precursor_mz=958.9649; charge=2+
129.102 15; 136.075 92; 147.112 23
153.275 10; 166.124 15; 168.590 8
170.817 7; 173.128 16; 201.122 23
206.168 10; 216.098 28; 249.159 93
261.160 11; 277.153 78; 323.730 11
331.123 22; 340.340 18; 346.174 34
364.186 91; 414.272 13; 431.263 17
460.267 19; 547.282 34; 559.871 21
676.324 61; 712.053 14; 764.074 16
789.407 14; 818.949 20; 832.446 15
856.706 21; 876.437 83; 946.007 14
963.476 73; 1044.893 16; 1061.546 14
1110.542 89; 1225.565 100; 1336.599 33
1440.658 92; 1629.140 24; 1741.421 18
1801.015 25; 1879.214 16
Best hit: YLSLSQDFSSLESQNAK
Confidence: high
PTMs: none | Formula: C83H129N21O31 | Monoisotopic mass: 1915.9163 Da | Precursor neutral mass: 1915.915 Da | Order not fixed by the main ion series: Y1-L2, S5-Q6, S13-A16
Peak identities: y1 = 147.112, y5 = 547.282, y6 = 676.324, y7 = 789.407, y8 = 876.437, y9 = 963.476, y10 = 1110.542, y11 = 1225.565, y13 = 1440.658, b2 = 277.153, b3 = 364.186, y1-H2O = 129.102, y2-NH3 = 201.122, y12-NH3 = 1336.599, b3-H2O = 346.174, a2 = 249.159, SQ internal = 216.098, SQD internal = 331.123, imm Y = 136.075

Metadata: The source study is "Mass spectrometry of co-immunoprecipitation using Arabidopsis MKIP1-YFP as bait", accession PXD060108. The sample was taken from Arabidopsis thaliana. Co-immunoprecipitation with anti-YFP beads coupled to shotgun proteomics was used to identify proteins bound to the plastid protein MKIP1 in Arabidopsis lines expressing MKIP1-YFP, with untransformed wild-type (Col-0) plants as controls. Three independent experiments with multiple replicate plants were analysed separately. Sample conditions: strain: Col-0; extract: anti-YFP co-immunoprecipitate. Peptides were produced with trypsin as the protease. Data were collected on Q Exactive. Multiply charged fragments may be listed at their singly charged m/z, since the data were charge-deconvoluted.